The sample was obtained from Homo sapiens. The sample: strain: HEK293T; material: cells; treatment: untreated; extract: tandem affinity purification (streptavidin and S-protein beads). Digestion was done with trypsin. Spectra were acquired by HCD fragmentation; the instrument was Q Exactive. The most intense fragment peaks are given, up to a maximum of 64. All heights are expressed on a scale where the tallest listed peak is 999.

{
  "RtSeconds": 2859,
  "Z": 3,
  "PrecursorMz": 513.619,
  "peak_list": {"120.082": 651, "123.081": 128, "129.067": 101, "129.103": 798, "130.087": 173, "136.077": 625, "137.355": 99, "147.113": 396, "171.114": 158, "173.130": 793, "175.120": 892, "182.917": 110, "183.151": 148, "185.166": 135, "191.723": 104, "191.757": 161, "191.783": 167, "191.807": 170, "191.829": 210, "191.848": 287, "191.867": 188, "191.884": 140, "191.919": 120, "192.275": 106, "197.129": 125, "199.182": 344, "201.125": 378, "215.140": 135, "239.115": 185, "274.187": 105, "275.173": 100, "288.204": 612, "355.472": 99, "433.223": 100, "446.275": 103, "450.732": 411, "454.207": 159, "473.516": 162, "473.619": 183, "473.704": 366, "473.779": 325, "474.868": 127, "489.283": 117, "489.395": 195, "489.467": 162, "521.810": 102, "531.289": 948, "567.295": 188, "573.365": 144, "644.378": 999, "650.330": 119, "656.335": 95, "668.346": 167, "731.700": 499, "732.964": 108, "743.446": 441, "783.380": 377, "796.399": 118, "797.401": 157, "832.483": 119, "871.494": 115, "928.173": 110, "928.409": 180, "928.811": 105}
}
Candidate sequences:
1. THSQLTQVINELR, 99%
Modified residues: none
Formula: C65H111N21O22
Share of listed intensity explained: 30%
Bond coverage: 9 of 12
Source protein: Regulator of telomere elongation helicase 1 (RTEL1, Q9NZ71)
Protein's organism: Homo sapiens
Annotated peaks: 175.120 (y1); 239.115 (b2); 288.204 (y2); 454.207 (b4); 531.289 (y4); 567.295 (b5); 644.378 (y5); 650.330 (b6-18); 668.346 (b6); 743.446 (y6); 796.399 (b7); 871.494 (y7)